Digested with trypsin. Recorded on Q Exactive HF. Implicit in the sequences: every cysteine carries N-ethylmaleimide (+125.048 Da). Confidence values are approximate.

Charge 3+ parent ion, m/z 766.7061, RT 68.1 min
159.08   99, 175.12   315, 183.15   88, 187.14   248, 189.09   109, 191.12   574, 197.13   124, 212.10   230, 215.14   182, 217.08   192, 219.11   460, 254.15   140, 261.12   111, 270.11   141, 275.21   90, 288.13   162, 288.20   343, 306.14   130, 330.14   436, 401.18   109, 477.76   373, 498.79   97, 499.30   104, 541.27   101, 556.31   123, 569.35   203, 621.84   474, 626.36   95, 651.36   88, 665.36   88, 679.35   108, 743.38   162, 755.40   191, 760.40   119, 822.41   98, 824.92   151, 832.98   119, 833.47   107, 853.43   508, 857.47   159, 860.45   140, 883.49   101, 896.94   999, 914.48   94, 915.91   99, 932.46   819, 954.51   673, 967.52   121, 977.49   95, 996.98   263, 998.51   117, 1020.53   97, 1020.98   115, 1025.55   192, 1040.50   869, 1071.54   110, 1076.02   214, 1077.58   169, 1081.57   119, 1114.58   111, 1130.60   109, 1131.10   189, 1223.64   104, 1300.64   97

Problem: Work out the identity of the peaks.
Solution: int(AS) at 159.08, y_1 at 175.12, a_2 at 191.12, b_2 at 219.11, b_3-H2O at 288.13, y_2 at 288.20, b_3 at 306.14, y_9-NH3^2+ at 556.31, y_10^2+ at 621.84, y_11^2+ at 679.35, y_12^2+ at 743.38, y_13^2+ at 824.92, y_14^2+ at 853.43, y_15^2+ at 896.94, y_16^2+ at 932.46, y_17^2+ at 996.98, y_18^2+ at 1040.50, y_19^2+ at 1076.02

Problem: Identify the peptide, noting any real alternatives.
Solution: FASEASGYQDNIARLEEEIR
Assignment confidence: secure, 99%
Alternative assignments: none found

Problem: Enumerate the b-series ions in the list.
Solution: b2 and b3.

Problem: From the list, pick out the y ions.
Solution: y1, y2, y10, y11, y12, y13, y14, y15, y16, y17, y18 and y19.